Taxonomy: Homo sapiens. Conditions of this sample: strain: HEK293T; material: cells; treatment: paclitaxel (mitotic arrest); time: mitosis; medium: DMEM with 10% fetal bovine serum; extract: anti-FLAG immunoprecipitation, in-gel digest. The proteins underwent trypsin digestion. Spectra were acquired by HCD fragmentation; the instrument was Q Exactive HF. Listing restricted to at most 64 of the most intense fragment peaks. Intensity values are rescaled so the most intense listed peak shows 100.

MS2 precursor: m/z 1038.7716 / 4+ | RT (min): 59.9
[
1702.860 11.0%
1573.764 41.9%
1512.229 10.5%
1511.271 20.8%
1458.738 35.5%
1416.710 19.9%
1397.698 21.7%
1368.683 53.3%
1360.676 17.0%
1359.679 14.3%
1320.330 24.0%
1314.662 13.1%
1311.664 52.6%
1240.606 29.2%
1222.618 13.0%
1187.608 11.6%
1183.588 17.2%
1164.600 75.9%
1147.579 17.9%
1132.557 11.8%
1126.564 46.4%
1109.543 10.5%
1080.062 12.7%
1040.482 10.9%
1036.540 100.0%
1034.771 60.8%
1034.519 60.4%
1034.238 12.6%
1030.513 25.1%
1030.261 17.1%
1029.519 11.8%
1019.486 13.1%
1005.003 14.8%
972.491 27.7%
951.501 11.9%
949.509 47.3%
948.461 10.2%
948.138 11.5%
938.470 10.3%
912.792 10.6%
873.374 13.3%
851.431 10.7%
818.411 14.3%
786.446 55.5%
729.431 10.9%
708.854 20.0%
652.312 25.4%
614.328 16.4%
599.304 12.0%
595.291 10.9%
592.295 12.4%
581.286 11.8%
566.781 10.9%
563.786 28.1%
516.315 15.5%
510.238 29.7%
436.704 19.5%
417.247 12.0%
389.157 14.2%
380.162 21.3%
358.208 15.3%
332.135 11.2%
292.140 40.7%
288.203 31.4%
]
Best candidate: H[Carbamidomethyl]PDSHQLFIGNLPHEVDKSELKDFFQSYGNVVELR
Reliability: 60%
Alternatives: HPDSH[Carbamidomethyl]QLFIGNLPHEVDKSELKDFFQSYGNVVELR [5%]; other [35%]
Localization is not certain.
Measured neutral mass: 4151.057 Da
Assigned peaks (top candidate):
mz,ion
288.20,y2
417.25,y3
516.32,y4
729.43,y6
786.45,y7
949.51,y8
1036.54,y9
1164.60,y10
1311.66,y11
1458.74,y12
1573.76,y13
851.43,y14 2+
972.49,y16 2+
1080.06,y18 2+
1368.68,y23 2+
912.79,y23 3+
292.14,b2
380.16,b6 2+
436.70,b7 2+
510.24,b8 2+
1132.56,b9
566.78,b9 2+
595.29,b10 2+
652.31,b11 2+
1416.71,b12
708.85,b12 2+
1147.58,y10-NH3
1359.68,y23-H2O 2+
389.16,b3-H2O
1034.52,prec-NH3 4+
1034.77,prec-NH3 4+ isotope